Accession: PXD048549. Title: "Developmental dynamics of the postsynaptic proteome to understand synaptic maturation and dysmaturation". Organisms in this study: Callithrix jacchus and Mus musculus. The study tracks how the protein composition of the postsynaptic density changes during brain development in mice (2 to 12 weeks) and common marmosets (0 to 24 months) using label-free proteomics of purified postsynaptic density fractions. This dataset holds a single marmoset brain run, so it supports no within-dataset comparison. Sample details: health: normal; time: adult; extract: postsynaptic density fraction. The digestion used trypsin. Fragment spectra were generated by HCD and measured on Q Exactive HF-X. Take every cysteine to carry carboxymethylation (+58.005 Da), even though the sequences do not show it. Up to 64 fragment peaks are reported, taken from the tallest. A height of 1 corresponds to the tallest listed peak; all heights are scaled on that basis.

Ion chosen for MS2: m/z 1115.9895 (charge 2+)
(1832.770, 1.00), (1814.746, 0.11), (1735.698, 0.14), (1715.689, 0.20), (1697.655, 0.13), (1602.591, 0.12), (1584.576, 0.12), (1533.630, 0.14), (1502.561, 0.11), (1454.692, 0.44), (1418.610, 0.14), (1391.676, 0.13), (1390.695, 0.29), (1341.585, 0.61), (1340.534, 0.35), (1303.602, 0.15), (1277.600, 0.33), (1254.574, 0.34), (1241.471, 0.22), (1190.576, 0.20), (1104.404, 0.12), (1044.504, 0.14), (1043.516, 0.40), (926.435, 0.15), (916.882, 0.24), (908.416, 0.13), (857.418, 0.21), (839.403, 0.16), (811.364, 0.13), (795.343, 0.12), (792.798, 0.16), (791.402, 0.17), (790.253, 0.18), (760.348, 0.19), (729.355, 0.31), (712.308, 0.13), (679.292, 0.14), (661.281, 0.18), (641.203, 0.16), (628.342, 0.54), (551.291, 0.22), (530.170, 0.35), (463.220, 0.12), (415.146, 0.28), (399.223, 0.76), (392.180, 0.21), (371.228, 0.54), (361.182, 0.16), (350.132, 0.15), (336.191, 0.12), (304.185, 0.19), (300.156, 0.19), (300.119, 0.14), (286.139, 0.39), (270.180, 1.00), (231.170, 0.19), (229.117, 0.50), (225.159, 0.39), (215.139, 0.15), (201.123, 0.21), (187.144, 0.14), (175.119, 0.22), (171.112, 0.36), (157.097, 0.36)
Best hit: LGVEPSDDDCVSVQHVCTIV, confident
Modifications: only the fixed ones | Intensity explained: 43% | From protein: hexokinase (HK1, F7A7M9) | Residues: 363-382 | Protein's organism: Callithrix jacchus | Observed mass: 2229.964 Da | Peptide ends: one end was not made by the enzyme
Annotated peaks:
(1832.770, 1.00) y16, (1814.746, 0.11) y16-H2O, (1735.698, 0.14) y15, (1715.689, 0.20) ?, (1697.655, 0.13) ?, (1602.591, 0.12) ?, (1584.576, 0.12) ?, (1533.630, 0.14) y13, (1502.561, 0.11) ?, (1454.692, 0.44) ?, (1418.610, 0.14) y12, (1391.676, 0.13) ?, (1390.695, 0.29) ?, (1341.585, 0.61) ?, (1340.534, 0.35) ?, (1303.602, 0.15) y11, (1277.600, 0.33) ?, (1254.574, 0.34) ?, (1241.471, 0.22) ?, (1190.576, 0.20) ?, (1104.404, 0.12) ?, (1044.504, 0.14) ?, (1043.516, 0.40) y9, (926.435, 0.15) ?, (916.882, 0.24) y16^2, (908.416, 0.13) ?, (857.418, 0.21) y7, (839.403, 0.16) y7-H2O, (811.364, 0.13) ?, (795.343, 0.12) b8-H2O, (792.798, 0.16) ?, (791.402, 0.17) ?, (790.253, 0.18) ?, (760.348, 0.19) ?, (729.355, 0.31) y6, (712.308, 0.13) ?, (679.292, 0.14) ?, (661.281, 0.18) ?, (641.203, 0.16) ?, (628.342, 0.54) ?, (551.291, 0.22) ?, (530.170, 0.35) PSDDD internal, (463.220, 0.12) ?, (415.146, 0.28) PSDD internal, (399.223, 0.76) b4, (392.180, 0.21) ?, (371.228, 0.54) a4, (361.182, 0.16) ?, (350.132, 0.15) ?, (336.191, 0.12) ?, (304.185, 0.19) ?, (300.156, 0.19) ?, (300.119, 0.14) PSD internal, (286.139, 0.39) GVE internal, (270.180, 1.00) b3, (231.170, 0.19) y2, (229.117, 0.50) ?, (225.159, 0.39) ?, (215.139, 0.15) ?, (201.123, 0.21) ?, (187.144, 0.14) ?, (175.119, 0.22) ?, (171.112, 0.36) b2, (157.097, 0.36) ?